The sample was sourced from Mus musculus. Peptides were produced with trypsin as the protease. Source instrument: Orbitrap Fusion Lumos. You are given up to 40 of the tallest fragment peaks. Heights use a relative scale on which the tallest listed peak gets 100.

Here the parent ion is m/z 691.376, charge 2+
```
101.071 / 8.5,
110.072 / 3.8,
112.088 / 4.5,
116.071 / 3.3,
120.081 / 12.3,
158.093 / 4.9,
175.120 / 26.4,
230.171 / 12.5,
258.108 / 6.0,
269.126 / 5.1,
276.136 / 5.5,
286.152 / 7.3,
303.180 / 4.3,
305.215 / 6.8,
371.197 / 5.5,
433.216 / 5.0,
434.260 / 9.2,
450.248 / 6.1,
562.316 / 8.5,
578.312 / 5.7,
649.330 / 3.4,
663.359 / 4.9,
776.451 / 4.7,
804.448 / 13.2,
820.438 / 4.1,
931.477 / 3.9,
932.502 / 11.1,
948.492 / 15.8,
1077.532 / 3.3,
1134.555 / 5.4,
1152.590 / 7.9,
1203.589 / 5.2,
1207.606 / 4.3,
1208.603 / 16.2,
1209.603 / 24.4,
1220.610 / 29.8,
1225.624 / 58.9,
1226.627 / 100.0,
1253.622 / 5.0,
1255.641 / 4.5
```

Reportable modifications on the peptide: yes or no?
Yes, the peptide carries a TMTpro tag on the N-terminus.

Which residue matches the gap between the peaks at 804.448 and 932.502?
gap=128.054; residue=glutamine (Q); residue mass=128.059

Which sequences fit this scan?
[TMTpro]-EQELQFQR, near certain

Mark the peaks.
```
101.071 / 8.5 Imm-Q,
110.072 / 3.8 ?,
112.088 / 4.5 Imm-R-NH3,
116.071 / 3.3 ?,
120.081 / 12.3 Imm-F,
158.093 / 4.9 y_1-NH3+,
175.120 / 26.4 y_1+,
230.171 / 12.5 ?,
258.108 / 6.0 ?,
269.126 / 5.1 ?,
276.136 / 5.5 ?,
286.152 / 7.3 y_2-NH3+,
303.180 / 4.3 y_2+,
305.215 / 6.8 intact tag,
371.197 / 5.5 int QEL,
433.216 / 5.0 y_3-NH3+,
434.260 / 9.2 b_1+,
450.248 / 6.1 y_3+,
562.316 / 8.5 b_2+,
578.312 / 5.7 y_4+,
649.330 / 3.4 ?,
663.359 / 4.9 a_3+,
776.451 / 4.7 a_4+,
804.448 / 13.2 b_4+,
820.438 / 4.1 y_6+,
931.477 / 3.9 y_7-NH3+,
932.502 / 11.1 b_5+,
948.492 / 15.8 y_7+,
1077.532 / 3.3 ?,
1134.555 / 5.4 ?,
1152.590 / 7.9 ?,
1203.589 / 5.2 ?,
1207.606 / 4.3 ?,
1208.603 / 16.2 ?,
1209.603 / 24.4 ?,
1220.610 / 29.8 ?,
1225.624 / 58.9 ?,
1226.627 / 100.0 ?,
1253.622 / 5.0 ?,
1255.641 / 4.5 ?
```